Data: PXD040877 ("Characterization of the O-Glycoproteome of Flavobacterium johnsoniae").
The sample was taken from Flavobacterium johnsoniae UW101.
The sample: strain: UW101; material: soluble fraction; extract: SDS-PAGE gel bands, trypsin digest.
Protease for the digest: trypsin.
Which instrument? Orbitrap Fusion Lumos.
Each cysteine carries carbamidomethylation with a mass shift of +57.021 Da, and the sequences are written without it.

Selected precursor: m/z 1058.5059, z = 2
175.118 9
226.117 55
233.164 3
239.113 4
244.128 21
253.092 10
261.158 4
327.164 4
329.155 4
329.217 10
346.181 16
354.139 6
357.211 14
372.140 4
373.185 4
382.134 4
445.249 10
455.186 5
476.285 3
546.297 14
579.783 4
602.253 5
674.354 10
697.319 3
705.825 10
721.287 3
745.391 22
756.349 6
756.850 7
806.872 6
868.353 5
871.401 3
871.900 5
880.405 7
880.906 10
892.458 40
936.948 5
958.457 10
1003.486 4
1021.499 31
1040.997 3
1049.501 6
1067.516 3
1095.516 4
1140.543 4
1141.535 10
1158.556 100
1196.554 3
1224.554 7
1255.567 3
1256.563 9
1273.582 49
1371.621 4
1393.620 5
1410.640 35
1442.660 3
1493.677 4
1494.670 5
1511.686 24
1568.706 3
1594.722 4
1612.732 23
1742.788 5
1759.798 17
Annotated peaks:
175.118 y1
346.181 y3
445.249 y4
546.297 y5
674.354 y6
745.391 y7
892.458 y8
1021.499 y9
1158.556 y10
579.783 y10++
1273.582 y11
1410.640 y12
705.825 y12++
1511.686 y13
756.349 y13++
1612.732 y14
806.872 y14++
1759.798 y15
880.405 y15++
936.948 y16++
244.128 b3
357.211 b4
958.457 b9
1095.516 b10
1224.554 b11
1371.621 b12
1442.660 b13
329.155 y3-NH3
1003.486 y9-H2O
1140.543 y10-H2O
1141.535 y10-NH3
1255.567 y11-H2O
1256.563 y11-NH3
1393.620 y12-NH3
1493.677 y13-H2O
1494.670 y13-NH3
1594.722 y14-H2O
1742.788 y15-NH3
871.401 y15-H2O++
871.900 y15-NH3++
226.117 b3-H2O
329.217 a4
1067.516 a10
1196.554 a11
1049.501 prec-H2O++
233.164 int(IF-CO)
239.113 int(TH)
253.092 int(HD)
261.158 int(IF)
354.139 int(THD)
382.134 int(DHE)
455.186 int(TTHD)
756.850 y13++ isotope
880.906 y15++ isotope
Putative IDs: {"GSVIFTTHDHEFAQTVGNR": "very strong"}
PTMs: none | Molecular formula: C92H138N28O30 | Monoisotopic mass: 2115.0134 Da | Error: -7.6 ppm | Backbone bonds with an ion: 15 of 18 | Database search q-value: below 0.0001 | Order not fixed by the main ion series: G1-V3, G17-N18